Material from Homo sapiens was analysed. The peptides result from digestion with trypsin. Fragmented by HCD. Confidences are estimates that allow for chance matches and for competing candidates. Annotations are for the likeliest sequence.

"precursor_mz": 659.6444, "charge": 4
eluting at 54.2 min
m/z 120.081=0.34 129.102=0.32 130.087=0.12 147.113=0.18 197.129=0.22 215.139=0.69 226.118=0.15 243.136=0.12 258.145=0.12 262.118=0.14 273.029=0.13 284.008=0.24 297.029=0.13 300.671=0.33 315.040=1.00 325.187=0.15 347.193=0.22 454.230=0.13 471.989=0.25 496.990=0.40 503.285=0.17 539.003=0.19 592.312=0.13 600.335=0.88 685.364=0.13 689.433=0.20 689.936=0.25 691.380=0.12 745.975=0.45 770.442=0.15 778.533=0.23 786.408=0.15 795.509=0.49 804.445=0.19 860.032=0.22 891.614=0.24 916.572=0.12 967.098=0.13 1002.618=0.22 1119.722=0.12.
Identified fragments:
imm. F	120.081
y1-18	129.102
y1-17	130.087
y1	147.113
a2	215.139
b2	243.136
y2-18	258.145
int. FN	262.118
y6^2	300.671
int. GLPG	325.187
y3	347.193
int. PGVAE	454.230
y5	503.285
y6	600.335
b6-18	685.364
y13^2	689.433
y13^2 13C	689.936
y14^2	745.975
y8	770.442
b7-18	786.408
y15^2	795.509
y16^2	860.032
y17^2	916.572
y18^2	967.098
y19^2	1002.618
Best match: EIFNKATLEVILRPKIGLPGVAEK
Estimated probability: 0.99
Close rivals: none close
Formula: C122H207N31O33
Theoretical neutral mass: 2634.5473 Da
Bonds covered: 13 of 23
Taxon: Homo sapiens
Precursor neutral mass: 2634.548 Da
Stretches of unproven order: E1-I2, F3-K5, L12-I16, G17-L18, G20-V21, A22-E23